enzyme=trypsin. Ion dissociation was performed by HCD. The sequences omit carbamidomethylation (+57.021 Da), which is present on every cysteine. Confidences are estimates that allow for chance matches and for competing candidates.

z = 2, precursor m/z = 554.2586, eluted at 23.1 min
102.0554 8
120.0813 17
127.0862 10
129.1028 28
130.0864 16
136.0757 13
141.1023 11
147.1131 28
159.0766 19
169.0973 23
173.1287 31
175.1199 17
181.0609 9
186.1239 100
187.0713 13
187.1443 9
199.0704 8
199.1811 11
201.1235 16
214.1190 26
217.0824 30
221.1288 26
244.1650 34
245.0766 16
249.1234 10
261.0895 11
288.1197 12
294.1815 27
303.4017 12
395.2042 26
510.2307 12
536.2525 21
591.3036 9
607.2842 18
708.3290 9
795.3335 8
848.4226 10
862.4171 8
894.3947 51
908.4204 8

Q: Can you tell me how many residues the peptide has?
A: 10 residues.

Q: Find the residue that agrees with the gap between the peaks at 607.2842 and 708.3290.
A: Between the peaks lies a gap of 101.0448, matching threonine (T), for which the residue mass is 101.0477.

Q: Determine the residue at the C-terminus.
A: R, arginine.

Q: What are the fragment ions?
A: 175.1199 (y1+ +R); 395.2042 (y3+ +GY); 510.2307 (y4+ +N(deam)); 607.2842 (y5+ +P); 708.3290 (y6+ +T); 894.3947 (y8+ +GE); 214.1190 (b2+ +NV); 186.1239 (a2+); 288.1197 (int GET); 102.0554 (immonium E); 136.0757 (immonium Y)

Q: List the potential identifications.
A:
#1 NVGETPN(deam)GYR, firm